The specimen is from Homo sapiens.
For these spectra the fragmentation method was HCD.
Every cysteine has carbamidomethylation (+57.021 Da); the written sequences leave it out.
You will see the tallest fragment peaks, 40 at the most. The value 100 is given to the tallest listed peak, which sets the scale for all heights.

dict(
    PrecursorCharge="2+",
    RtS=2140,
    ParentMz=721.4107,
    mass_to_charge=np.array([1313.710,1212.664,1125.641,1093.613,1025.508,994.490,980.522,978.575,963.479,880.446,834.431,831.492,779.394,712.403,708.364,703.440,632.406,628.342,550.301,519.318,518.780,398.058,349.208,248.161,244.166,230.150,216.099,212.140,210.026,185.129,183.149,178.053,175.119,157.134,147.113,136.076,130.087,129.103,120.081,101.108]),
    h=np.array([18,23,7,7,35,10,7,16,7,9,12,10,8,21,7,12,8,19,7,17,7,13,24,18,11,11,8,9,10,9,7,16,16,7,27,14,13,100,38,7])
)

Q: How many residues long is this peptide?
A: Its length is 13 residues.

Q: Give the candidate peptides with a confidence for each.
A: KTSFFQALGITTK
Est. probability: 0.99

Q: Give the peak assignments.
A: 101.108 a(1) | 120.081 immonium F | 129.103 y(1)-H2O | 130.087 y(1)-NH3 | 147.113 y(1) | 157.134 internal-AL-CO | 185.129 internal-AL | 212.140 b(2)-H2O | 230.150 b(2) | 248.161 y(2) | 349.208 y(3) | 519.318 y(5) | 632.406 y(6) | 703.440 y(7) | 712.403 prec-H2O²⁺ | 831.492 y(8) | 963.479 b(9)-NH3 | 978.575 y(9) | 980.522 b(9) | 1093.613 b(10) | 1125.641 y(10) | 1212.664 y(11) | 1313.710 y(12)

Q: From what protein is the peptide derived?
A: Putative ribosomal protein uL10-like (RPLP0P6, Q8NHW5), residues 134 to 146; number of other genes with the same peptide: 1.

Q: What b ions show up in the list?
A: b2, b9 and b10.